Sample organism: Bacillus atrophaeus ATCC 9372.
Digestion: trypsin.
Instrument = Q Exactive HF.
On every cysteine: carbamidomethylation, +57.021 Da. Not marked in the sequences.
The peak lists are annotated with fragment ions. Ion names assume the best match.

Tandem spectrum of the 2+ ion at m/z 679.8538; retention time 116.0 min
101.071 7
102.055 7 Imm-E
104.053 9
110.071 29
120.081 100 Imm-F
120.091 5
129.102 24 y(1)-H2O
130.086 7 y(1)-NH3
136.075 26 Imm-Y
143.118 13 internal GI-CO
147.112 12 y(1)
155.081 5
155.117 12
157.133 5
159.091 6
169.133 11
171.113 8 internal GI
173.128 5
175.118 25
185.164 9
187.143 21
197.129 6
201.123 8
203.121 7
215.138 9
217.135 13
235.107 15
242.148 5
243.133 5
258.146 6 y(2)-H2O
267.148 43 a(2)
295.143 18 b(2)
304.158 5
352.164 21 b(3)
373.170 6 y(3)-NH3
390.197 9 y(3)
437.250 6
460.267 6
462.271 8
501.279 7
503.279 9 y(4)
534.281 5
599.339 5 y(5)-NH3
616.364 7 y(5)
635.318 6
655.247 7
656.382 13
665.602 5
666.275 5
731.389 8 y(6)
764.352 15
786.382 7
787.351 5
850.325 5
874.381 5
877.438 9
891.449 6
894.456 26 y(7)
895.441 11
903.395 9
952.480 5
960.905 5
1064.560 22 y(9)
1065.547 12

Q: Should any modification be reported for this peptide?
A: Modifications to report: none.

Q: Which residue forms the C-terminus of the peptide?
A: K (lysine).

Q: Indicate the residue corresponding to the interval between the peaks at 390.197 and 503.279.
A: The spacing of 113.082 matches leucine or isoleucine (L/I), whose residue mass is 113.084.

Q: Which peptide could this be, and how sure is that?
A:
1) FFGIYDILNEK: 0.99